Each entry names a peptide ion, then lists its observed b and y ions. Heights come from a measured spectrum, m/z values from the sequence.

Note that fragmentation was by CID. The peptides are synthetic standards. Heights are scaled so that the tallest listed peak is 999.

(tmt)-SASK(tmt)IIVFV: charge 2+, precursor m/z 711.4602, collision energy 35
(317.202 10) = b1
(388.239 10) = b2
(416.768 60) = b4(2+)
(473.310 240) = b5(2+)
(529.852 699) = b6(2+)
(579.387 999) = b7(2+)
(652.921 529) = b8(2+)
(832.529 10) = b4
(945.613 20) = b5
(1034.681 10) = y7
(1058.697 20) = b6
(1105.718 20) = y8
(1157.766 20) = b7

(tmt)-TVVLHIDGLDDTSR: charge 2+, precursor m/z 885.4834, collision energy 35
(262.151 10) = y2
(331.218 80) = b1
(363.199 150) = y3
(430.286 180) = b2
(478.226 200) = y4
(496.238 10) = y9(2+)
(504.308 10) = b7(2+)
(529.355 300) = b3
(532.819 20) = b8(2+)
(589.361 10) = b9(2+)
(593.253 30) = y5
(621.310 20) = y11(2+)
(642.439 290) = b4
(646.874 40) = b10(2+)
(704.388 70) = b11(2+)
(706.337 20) = y6
(720.378 30) = y13(2+)
(754.912 50) = b12(2+)
(763.358 999) = y7
(779.498 220) = b5
(798.428 30) = b13(2+)
(878.385 40) = y8
(892.582 50) = b6
(991.469 120) = y9
(1007.609 629) = b7
(1064.630 30) = b8
(1128.528 300) = y10
(1177.714 40) = b9
(1241.612 210) = y11
(1292.741 180) = b10
(1340.680 110) = y12
(1407.768 170) = b11
(1439.749 40) = y13
(1595.848 40) = b13

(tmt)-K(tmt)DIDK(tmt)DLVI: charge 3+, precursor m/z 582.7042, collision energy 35
(294.218 45) = b1(2+)
(351.731 999) = b2(2+)
(408.773 136) = y5(2+)
(465.787 590) = b4(2+)
(466.287 318) = y6(2+)
(701.929 227) = b6(2+)
(702.455 182) = b2
(758.471 272) = b7(2+)
(808.005 136) = b8(2+)
(816.539 318) = y5
(930.566 45) = b4
(931.566 91) = y6
(1044.650 182) = y7

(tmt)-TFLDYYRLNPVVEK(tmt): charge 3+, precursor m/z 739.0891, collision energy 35
(331.218 60) = b1
(376.276 150) = y1
(400.758 30) = y5(2+)
(478.286 70) = b2
(505.318 140) = y2
(591.370 70) = b3
(592.372 40) = y8(2+)
(594.816 160) = b7(2+)
(604.387 220) = y3
(651.358 30) = b8(2+)
(673.903 50) = y9(2+)
(703.455 100) = y4
(706.397 909) = b4
(708.380 240) = b9(2+)
(755.435 999) = y10(2+)
(756.906 50) = b10(2+)
(800.508 330) = y5
(806.440 60) = b11(2+)
(812.948 150) = y11(2+)
(855.974 100) = b12(2+)
(869.461 220) = b5
(914.551 80) = y6
(920.496 230) = b13(2+)
(943.025 170) = y13(2+)
(1027.635 80) = y7
(1032.524 60) = b6
(1415.752 30) = b9
(1710.942 10) = b12

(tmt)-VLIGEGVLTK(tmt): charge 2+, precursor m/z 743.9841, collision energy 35
(329.239 420) = b1
(376.276 470) = y1
(442.323 739) = b2
(477.323 390) = y2
(555.407 759) = b3
(590.407 549) = y3
(612.428 230) = b4
(689.476 110) = y4
(746.497 30) = y5
(798.492 150) = b6
(875.540 170) = y6
(897.561 370) = b7
(932.561 999) = y7
(1010.645 250) = b8
(1045.646 490) = y8
(1111.692 110) = b9
(1158.729 549) = y9

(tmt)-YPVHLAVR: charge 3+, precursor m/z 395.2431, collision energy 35
(175.119 50) = y1
(229.658 100) = y4(2+)
(274.187 50) = y2
(298.187 579) = y5(2+)
(345.224 559) = y3
(347.722 20) = y6(2+)
(363.710 799) = b4(2+)
(420.252 250) = b5(2+)
(455.771 100) = b6(2+)
(458.309 999) = y4
(490.286 20) = b2
(505.305 20) = b7(2+)
(589.355 949) = b3
(595.367 180) = y5
(726.414 30) = b4

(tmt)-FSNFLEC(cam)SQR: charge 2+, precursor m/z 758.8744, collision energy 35
(303.178 30) = y2
(377.239 300) = b1
(390.210 80) = y3
(464.271 110) = b2
(527.243 10) = y8(2+)
(550.240 819) = y4
(578.314 240) = b3
(679.283 200) = y5
(725.382 529) = b4
(792.367 230) = y6
(838.466 460) = b5
(939.435 240) = y7
(967.509 999) = b6
(1053.478 190) = y8
(1127.539 220) = b7
(1140.510 709) = y9
(1214.571 100) = b8
(1342.630 210) = b9

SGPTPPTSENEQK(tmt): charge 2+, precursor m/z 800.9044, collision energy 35
(343.161 70) = b4
(376.276 110) = y1
(440.214 40) = b5
(504.334 80) = y2
(532.775 10) = y7(2+)
(581.301 30) = y8(2+)
(629.827 999) = y9(2+)
(633.377 30) = y3
(638.314 80) = b7
(725.346 50) = b8
(728.878 40) = y11(2+)
(747.420 120) = y4
(757.388 100) = y12(2+)
(854.389 40) = b9
(876.462 80) = y5
(963.494 120) = y6
(1064.542 30) = y7
(1097.475 20) = b11
(1161.595 130) = y8
(1225.533 20) = b12
(1258.648 350) = y9

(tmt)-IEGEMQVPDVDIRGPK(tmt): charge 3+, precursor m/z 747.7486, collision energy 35
(343.254 70) = b1
(376.276 80) = y1
(400.271 999) = y5(2+)
(472.297 50) = b2
(473.328 60) = y2
(507.319 270) = y7(2+)
(529.318 20) = b3
(530.350 130) = y3
(613.359 120) = y9(2+)
(658.361 140) = b4
(662.893 40) = y10(2+)
(686.451 10) = y4
(726.922 280) = y11(2+)
(789.401 40) = b5
(792.443 60) = y12(2+)
(799.535 50) = y5
(856.964 70) = y13(2+)
(885.474 110) = y14(2+)
(914.562 20) = y6
(917.460 110) = b6
(933.485 20) = b15(2+)
(949.996 100) = y15(2+)
(1013.630 20) = y7
(1016.528 160) = b7
(1225.710 80) = y9
(1228.608 130) = b9
(1442.703 130) = b11

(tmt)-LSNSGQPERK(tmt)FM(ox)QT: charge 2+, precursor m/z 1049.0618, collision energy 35
(343.254 88) = b1
(430.286 59) = b2
(544.329 147) = b3
(631.361 118) = b4
(641.345 29) = y8(2+)
(688.383 176) = b5
(705.374 118) = y9(2+)
(733.885 29) = y10(2+)
(777.401 88) = y11(2+)
(778.451 294) = b10(2+)
(816.441 999) = b6
(834.422 59) = y12(2+)
(851.986 676) = b11(2+)
(877.938 118) = y13(2+)
(899.486 88) = y5
(913.494 88) = b7
(925.503 118) = b12(2+)
(989.533 911) = b13(2+)
(1055.587 59) = y6
(1198.638 147) = b9
(1281.682 294) = y8
(1466.762 59) = y10
(1553.794 59) = y11
(1667.837 29) = y12
(1702.964 29) = b11
(1754.869 59) = y13

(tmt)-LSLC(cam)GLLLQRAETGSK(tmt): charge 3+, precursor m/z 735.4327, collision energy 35
(232.158 67) = y2(2+)
(343.254 146) = b1
(376.276 67) = y1
(430.286 93) = b2
(463.308 67) = y2
(489.283 67) = y7(2+)
(520.329 253) = y3
(543.370 80) = b3
(553.312 53) = y8(2+)
(609.854 93) = y9(2+)
(621.377 533) = y4
(666.396 107) = y10(2+)
(692.421 306) = b10(2+)
(703.401 120) = b4
(722.938 80) = y11(2+)
(727.939 27) = b11(2+)
(750.419 133) = y5
(751.449 93) = y12(2+)
(760.422 120) = b5
(792.461 480) = b12(2+)
(821.457 306) = y6
(831.464 226) = y13(2+)
(842.984 67) = b13(2+)
(871.495 53) = b14(2+)
(873.507 240) = b6
(888.006 173) = y14(2+)
(915.011 107) = b15(2+)
(931.522 999) = y15(2+)
(986.591 200) = b7
(1099.675 146) = b8
(1105.616 13) = y8
(1218.700 27) = y9
(1227.733 67) = b9
(1501.890 13) = y12

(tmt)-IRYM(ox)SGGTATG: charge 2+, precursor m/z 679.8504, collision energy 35
(248.124 20) = y3
(343.254 30) = b1
(448.747 20) = b5(2+)
(463.215 20) = y6
(477.257 70) = b6(2+)
(499.355 70) = b2
(505.768 40) = b7(2+)
(508.727 10) = y10(2+)
(550.247 50) = y7
(556.292 390) = b8(2+)
(591.811 859) = b9(2+)
(642.334 999) = b10(2+)
(662.419 240) = b3
(809.454 70) = b4
(860.345 30) = y9
(896.486 20) = b5
(953.508 40) = b6
(1010.529 30) = b7
(1016.447 80) = y10
(1111.577 50) = b8
(1182.614 90) = b9

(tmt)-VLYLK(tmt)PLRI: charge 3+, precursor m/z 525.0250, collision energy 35
(288.203 10) = y2
(329.239 100) = b1
(428.303 40) = y5(2+)
(442.323 80) = b2
(484.845 40) = y6(2+)
(498.340 90) = y4
(538.368 999) = b5(2+)
(566.376 190) = y7(2+)
(605.386 90) = b3
(622.918 380) = y8(2+)
(643.436 220) = b7(2+)
(718.470 40) = b4
(855.598 20) = y5